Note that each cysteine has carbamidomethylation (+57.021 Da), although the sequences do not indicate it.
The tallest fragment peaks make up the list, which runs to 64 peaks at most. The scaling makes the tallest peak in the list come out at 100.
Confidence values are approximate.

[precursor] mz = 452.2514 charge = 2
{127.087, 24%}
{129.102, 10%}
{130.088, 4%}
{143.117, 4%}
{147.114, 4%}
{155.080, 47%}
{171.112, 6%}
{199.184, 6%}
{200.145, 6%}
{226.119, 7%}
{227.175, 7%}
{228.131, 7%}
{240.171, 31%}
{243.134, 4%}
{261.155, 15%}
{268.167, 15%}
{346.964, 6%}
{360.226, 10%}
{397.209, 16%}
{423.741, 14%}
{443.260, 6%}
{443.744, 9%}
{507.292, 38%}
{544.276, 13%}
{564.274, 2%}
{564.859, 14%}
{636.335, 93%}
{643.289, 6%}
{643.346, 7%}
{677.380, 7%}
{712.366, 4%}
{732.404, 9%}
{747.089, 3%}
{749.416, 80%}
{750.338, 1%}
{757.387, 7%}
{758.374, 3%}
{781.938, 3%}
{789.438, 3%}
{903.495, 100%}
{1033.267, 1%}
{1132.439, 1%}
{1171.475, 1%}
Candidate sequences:
1) GPIEFVNK, probability 99%
Chemical formula: C42H66N10O12 | Precursor error: +2.3 ppm | Explained intensity: 84% | Measured neutral mass: 902.488 Da | Residues the ladder does not order: none
Peak annotations: {"y1": 147.114, "y2": 261.155, "y3": 360.226, "y4": 507.292, "y5": 636.335, "y6": 749.416, "y7^2": 423.741, "b2": 155.080, "b3": 268.167, "b4": 397.209, "b5": 544.276, "b6": 643.346, "b7": 757.387, "y1-H2O": 129.102, "y1-NH3": 130.088, "y6-NH3": 732.404, "a2": 127.087, "a3": 240.171, "parent-NH3^2": 443.744, "parent": 903.495, "int IE": 243.134}

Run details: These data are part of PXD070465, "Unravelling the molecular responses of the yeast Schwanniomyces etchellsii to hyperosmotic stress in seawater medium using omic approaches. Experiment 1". The sample: organism: Schwanniomyces etchellsii; strain: CECT 11406; material: yeast cells. Proteolysis was carried out with trypsin. Acquired on TripleTOF 6600+.